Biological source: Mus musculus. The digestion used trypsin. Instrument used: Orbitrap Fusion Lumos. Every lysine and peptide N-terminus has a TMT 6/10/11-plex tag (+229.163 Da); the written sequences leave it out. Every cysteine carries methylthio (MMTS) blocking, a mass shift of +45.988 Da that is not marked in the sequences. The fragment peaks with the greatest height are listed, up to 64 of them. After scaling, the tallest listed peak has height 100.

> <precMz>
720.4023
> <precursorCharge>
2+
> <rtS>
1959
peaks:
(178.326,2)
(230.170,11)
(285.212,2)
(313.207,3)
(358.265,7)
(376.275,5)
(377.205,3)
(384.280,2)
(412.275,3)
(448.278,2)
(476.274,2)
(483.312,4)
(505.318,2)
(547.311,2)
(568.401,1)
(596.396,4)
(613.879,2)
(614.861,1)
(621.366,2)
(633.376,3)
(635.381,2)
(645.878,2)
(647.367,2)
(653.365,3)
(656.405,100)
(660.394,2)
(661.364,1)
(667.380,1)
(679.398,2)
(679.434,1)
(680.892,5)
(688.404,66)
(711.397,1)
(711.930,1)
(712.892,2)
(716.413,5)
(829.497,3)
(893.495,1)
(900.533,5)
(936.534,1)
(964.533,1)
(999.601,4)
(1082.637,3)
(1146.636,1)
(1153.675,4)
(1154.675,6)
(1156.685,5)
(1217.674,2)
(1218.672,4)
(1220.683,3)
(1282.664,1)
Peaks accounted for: {"y1 +K": 376.275, "y2 +E": 505.318, "y3 +Q": 633.376, "y5 +LM(+15.99)": 893.495, "y6 +A": 964.533, "b1 +M(+15.99)": 377.205, "b2 +V": 476.274, "b3 +A": 547.311, "b4 +L": 660.394, "y1-H2O": 358.265, "y4-CH4SO": 716.413, "y5-CH4SO": 829.497, "y6-CH4SO": 900.533, "y7-CH4SO": 999.601, "b2-CH4SO": 412.275, "b3-CH4SO": 483.312, "b4-CH4SO": 596.396, "a2": 448.278, "p-CH4SO++": 688.404, "p-H2O++": 711.397, "cleaved tag": 230.170}
Sequence: M(+15.99)VALM(+15.99)QEK - 90%
Molecular formula: C56[13C]8H112N12[15N]2O18S2
Error: -2.0 ppm
Measured neutral mass: 1438.790 Da
Order not shown by the fragments: none